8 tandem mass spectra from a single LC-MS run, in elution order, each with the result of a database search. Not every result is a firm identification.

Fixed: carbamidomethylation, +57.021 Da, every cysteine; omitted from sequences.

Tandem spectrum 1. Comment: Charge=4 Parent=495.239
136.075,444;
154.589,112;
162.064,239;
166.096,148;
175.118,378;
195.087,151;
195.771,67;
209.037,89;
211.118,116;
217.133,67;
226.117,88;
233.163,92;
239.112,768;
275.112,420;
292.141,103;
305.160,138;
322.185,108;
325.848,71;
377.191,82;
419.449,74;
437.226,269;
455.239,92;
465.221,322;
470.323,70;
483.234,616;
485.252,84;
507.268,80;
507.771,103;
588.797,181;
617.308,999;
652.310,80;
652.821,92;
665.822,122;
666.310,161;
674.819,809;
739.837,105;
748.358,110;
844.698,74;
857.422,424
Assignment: HTPFFN(+0.98)GYRPQFYFR
Conf.: very likely, 90%
Next best: none in contention
Chemical formula: C97H124N24O22; Monoisotopic mass: 1976.9322 Da; Measured neutral mass: 1976.927 Da
Marked peaks:
136.075  imm(Y)
175.118  y1
211.118  a2
226.117  internal PQ
239.112  b2
305.160  y2-NH3
322.185  y2
377.191  internal GYR
455.239  a4
465.221  b4-H2O
483.234  b4
485.252  y3
507.268  y7++
588.797  y8++
617.308  y9++
666.310  y10-NH3++
674.819  y10++
739.837  y11-NH3++
748.358  y11++
857.422  y6

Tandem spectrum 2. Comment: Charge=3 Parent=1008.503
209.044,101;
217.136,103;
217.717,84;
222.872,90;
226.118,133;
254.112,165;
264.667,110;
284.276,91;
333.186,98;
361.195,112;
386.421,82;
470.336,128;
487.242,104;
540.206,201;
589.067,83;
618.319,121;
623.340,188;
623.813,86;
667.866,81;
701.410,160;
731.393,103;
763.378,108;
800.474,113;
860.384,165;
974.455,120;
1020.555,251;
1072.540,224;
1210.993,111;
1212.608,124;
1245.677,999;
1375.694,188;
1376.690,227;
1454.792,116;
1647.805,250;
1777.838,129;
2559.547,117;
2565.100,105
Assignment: MENTRVEIVTTTPSSMPQGYVIQVWR as its M+1 isotope
Conf.: very likely, 90%
Next best: none in contention
Chemical formula: C132H212N36O41S2; Monoisotopic mass: 3021.5052 Da; Measured neutral mass: 3022.487 Da (M+1 peak)
Marked peaks:
226.118  internal PQ
361.195  y2
487.242  b8++
623.340  y10++
701.410  y5
800.474  y6
860.384  b7
1020.555  y8
1072.540  b9
1245.677  y10
1375.694  b12
1376.690  y11
1647.805  y14
1777.838  b16

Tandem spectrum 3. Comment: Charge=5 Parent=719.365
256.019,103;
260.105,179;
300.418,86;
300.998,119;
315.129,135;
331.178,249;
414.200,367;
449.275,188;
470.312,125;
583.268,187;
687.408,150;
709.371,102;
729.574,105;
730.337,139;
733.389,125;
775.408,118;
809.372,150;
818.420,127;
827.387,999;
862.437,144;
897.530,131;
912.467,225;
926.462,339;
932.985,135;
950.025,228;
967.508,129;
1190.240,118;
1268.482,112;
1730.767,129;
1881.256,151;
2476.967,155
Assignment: MAGVGGQGVVTGSHILSTAVINAGGESTIVPFYGSEK as its M+2 isotope
Conf.: long shot, 30%
Next best: MAGVGGQGVVTGSHILSTAVIN(+0.98)AGGESTIVPFYGSEK as its M+1 isotope (long shot, 20%); MAGVGGQ(+0.98)GVVTGSHILSTAVINAGGESTIVPFYGSEK as its M+1 isotope (long shot, 5%); other (toss-up, 45%)
Measured neutral mass: 3591.789 Da (M+2 peak)
Marked peaks, taking the likeliest candidate:
260.105  b3
315.129  internal AGGE
414.200  y7++
583.268  y5
730.337  y6
809.372  y7-H2O
818.420  b18-NH3++
827.387  y7
862.437  b19++
912.467  y27+++
926.462  y8

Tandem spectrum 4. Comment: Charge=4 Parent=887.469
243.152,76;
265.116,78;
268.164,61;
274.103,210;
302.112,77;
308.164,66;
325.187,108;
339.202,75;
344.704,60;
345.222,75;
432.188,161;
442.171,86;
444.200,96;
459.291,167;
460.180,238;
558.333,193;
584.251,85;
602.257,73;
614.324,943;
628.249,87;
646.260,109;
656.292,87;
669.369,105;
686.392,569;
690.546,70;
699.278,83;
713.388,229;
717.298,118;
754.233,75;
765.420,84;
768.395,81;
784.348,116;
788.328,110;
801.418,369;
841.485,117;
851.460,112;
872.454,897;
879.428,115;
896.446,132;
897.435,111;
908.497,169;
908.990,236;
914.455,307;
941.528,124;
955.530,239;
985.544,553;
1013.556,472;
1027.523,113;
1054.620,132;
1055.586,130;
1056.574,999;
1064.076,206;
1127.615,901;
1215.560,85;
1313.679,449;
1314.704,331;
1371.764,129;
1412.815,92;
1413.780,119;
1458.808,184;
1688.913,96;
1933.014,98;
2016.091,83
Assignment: IQTQTDNIIQTYTPIGASAASGFLVNKVPLGDGR as its M+1 isotope
Conf.: very likely, 90%
Next best: none in contention
Chemical formula: C156H253N43O51; Monoisotopic mass: 3544.8526 Da; Measured neutral mass: 3545.847 Da (M+1 peak)
Marked peaks:
268.164  internal PIG
325.187  b3-H2O
339.202  internal PIGA
614.324  y6
686.392  y13++
713.388  y7
765.420  y15++
784.348  b7-NH3
841.485  y8
896.446  b8-H2O
897.435  b8-NH3
908.497  y19++
914.455  b8
955.530  y9
1013.556  y21++
1027.523  b9
1054.620  y10
1055.586  y22-NH3++
1064.076  y22++
1371.764  y13
1458.808  y14

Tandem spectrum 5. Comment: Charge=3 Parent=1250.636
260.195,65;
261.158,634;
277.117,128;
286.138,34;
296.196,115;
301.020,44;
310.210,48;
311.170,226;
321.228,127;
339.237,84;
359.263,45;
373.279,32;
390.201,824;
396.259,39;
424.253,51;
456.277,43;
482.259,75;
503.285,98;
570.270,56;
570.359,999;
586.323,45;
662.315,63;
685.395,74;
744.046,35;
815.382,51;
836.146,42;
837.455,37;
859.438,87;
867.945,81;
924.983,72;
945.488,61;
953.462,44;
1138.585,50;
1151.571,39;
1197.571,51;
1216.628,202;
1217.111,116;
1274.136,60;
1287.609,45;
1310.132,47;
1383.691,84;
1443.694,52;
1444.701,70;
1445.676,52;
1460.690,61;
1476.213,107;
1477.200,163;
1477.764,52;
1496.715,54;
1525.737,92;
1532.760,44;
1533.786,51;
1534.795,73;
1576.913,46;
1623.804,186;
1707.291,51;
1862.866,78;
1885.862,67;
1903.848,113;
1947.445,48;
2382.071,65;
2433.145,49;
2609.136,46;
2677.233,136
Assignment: IFELPVVGEFADGVARPLSSPASGTTYQSSDPNVIK as its M+1 isotope
Conf.: very likely, 90%
Next best: none in contention
Chemical formula: C168H262N42O55; Monoisotopic mass: 3747.8996 Da; Measured neutral mass: 3748.886 Da (M+1 peak)
Marked peaks:
260.195  y2
261.158  b2
277.117  internal FE
286.138  internal VGE
296.196  internal PVV
310.210  internal LPV
311.170  internal PNV
359.263  y3
390.201  b3
424.253  internal PNVI
456.277  y4-NH3
482.259  internal PVVGE
503.285  b4
570.359  y5
685.395  y6
859.438  y8
1138.585  y22++
1216.628  y24++
1274.136  y25++
1476.213  y29++
1496.715  y14
1525.737  y30++
1532.760  b30++
1623.804  y32++

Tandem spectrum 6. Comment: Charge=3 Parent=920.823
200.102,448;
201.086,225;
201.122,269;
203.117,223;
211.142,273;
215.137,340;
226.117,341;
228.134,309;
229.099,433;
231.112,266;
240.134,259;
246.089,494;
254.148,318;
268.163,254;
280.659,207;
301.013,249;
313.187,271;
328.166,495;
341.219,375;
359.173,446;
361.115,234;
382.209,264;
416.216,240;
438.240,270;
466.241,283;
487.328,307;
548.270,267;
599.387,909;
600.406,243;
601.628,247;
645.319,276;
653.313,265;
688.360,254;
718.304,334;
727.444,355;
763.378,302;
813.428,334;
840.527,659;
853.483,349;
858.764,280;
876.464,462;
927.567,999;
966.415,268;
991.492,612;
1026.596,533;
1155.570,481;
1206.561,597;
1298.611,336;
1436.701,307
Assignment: GLTGHPEAIDSQFTITYPMVLNLLK as its M+2 isotope
Conf.: very likely, 90%
Next best: none in contention
Chemical formula: C126H200N30O37S; Monoisotopic mass: 2757.4411 Da; Measured neutral mass: 2759.447 Da (M+2 peak)
Marked peaks:
254.148  b3-H2O
341.219  internal LNL
466.241  b5
487.328  y4
600.406  y5
763.378  b8
876.464  b9
927.567  y8
991.492  b10
1206.561  b12
1436.701  b14-H2O

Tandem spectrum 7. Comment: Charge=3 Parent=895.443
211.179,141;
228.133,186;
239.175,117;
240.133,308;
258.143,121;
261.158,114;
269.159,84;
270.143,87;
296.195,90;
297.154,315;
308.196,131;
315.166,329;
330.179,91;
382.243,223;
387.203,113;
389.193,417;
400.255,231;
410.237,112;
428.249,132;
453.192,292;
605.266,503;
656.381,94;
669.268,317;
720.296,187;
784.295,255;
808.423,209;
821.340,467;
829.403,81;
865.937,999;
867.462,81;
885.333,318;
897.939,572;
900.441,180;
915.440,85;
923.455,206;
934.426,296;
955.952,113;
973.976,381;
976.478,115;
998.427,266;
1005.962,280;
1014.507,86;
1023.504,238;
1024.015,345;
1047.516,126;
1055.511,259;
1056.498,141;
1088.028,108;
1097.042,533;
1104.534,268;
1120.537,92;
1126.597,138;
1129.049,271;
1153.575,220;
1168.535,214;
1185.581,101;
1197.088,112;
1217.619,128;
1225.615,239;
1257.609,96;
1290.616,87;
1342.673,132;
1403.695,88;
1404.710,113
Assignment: GIGSLFVTN(+0.98)DREIIGILTDTDM(+15.99)MR
Conf.: toss-up, 50%
Next best: GIGSLFVTN(+0.98)DREIIGILTDTDMM(+15.99)R (toss-up, 45%)
Measured neutral mass: 2683.307 Da
Marked peaks, taking the likeliest candidate:
228.133  b3
240.133  internal IGS-H2O
258.143  internal IGS
297.154  b4-H2O
315.166  b4
389.193  y3-CH4SO
400.255  a5
410.237  b5-H2O
428.249  b5
453.192  y3
605.266  y5-CH4SO
656.381  b7-H2O
669.268  y5
720.296  y6-CH4SO
784.295  y6
821.340  y7-CH4SO
865.937  y15-CH4SO++
885.333  y7
897.939  y15++
934.426  y8-CH4SO
973.976  y17-CH4SO++
998.427  y8
1005.962  y17++
1023.504  y18-CH4SO++
1047.516  y9-CH4SO
1055.511  y18++
1097.042  y19-CH4SO++
1104.534  y10-CH4SO
1120.537  y19-NH3++
1129.049  y19++
1168.535  y10
1185.581  y20++
1217.619  y11-CH4SO
1225.615  y22-CH4SO++
1257.609  y22++
1290.616  b12
1403.695  b13
1404.710  b13 isotope

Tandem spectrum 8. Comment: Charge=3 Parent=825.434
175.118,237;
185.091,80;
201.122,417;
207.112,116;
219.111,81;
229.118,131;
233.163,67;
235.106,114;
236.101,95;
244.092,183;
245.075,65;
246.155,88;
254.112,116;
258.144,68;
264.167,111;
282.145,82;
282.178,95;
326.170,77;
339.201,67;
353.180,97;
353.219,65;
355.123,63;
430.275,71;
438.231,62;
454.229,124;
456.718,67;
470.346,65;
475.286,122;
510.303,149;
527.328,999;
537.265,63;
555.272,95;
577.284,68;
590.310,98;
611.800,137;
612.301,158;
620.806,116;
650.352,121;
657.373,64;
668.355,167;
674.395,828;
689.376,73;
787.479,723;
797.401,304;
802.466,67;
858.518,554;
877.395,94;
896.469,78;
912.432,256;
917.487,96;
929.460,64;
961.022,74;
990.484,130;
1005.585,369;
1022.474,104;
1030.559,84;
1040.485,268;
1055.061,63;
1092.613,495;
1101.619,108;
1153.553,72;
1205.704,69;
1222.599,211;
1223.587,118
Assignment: DLPPSATTLEDQLSFALFPAIAR as its M+1 isotope
Conf.: near certain, 98%
Next best: none in contention
Chemical formula: C113H177N27O35; Monoisotopic mass: 2472.2900 Da; Measured neutral mass: 2473.280 Da (M+1 peak)
Marked peaks:
175.118  y1
185.091  internal PS
201.122  a2
207.112  internal SF-CO
219.111  internal FA
229.118  b2
235.106  internal SF
244.092  internal DQ
245.075  internal ED
246.155  y2
264.167  y5++
282.145  internal PPS
282.178  internal PAI
326.170  b3
353.180  internal PPSA
353.219  internal PAIA
430.275  y4
454.229  internal PPSAT
510.303  y5-NH3
527.328  y5
555.272  internal PPSATT
657.373  y6-NH3
674.395  y6
787.479  y7
858.518  y8
896.469  b9
1005.585  y9
1092.613  y10
1205.704  y11

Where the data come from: Sample from Nitrospira moscoviensis. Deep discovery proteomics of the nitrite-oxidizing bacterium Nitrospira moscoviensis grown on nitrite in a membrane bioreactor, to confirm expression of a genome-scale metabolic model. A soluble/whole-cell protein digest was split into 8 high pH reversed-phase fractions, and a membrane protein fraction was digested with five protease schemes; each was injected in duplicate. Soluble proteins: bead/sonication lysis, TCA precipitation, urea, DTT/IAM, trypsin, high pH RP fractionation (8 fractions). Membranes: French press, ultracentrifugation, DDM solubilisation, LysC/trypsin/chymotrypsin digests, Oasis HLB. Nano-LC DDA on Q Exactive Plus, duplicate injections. Sample conditions: run type: fraction series; strain: M-1; genome: NZ_CP011801.1; material: cells; medium: NOB mineral salts medium with nitrite; setting: membrane bioreactor, steady state; extract: soluble protein fraction, high pH reversed-phase fractionated; fraction: high pH fraction 7. Digestion enzyme: trypsin.